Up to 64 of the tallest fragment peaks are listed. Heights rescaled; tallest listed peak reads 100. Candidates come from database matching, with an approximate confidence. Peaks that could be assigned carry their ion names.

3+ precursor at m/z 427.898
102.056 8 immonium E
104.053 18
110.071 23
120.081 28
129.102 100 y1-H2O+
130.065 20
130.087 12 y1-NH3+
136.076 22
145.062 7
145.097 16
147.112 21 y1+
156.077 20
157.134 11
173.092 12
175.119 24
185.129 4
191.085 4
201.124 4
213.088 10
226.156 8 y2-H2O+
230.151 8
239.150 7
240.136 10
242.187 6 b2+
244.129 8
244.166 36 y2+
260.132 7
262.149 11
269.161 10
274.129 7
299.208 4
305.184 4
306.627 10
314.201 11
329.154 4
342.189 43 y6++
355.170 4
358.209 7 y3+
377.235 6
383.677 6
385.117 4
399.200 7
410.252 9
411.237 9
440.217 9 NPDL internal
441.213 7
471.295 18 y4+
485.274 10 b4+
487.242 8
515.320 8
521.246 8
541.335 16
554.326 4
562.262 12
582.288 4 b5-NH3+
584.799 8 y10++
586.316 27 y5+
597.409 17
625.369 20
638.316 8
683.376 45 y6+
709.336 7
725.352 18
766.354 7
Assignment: IKENNPDLNPK
Assignment confidence: firm
Modified residues: none | Theoretical neutral mass: 1280.6725 Da | Bonds covered: 9 of 10 | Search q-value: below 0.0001 | Taxon: Nasonia vitripennis

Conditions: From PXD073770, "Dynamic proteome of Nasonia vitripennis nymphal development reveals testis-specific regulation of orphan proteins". Sample species: Nasonia vitripennis. The proteins had been digested by trypsin. Tandem mass spectra were obtained on Q Exactive HF.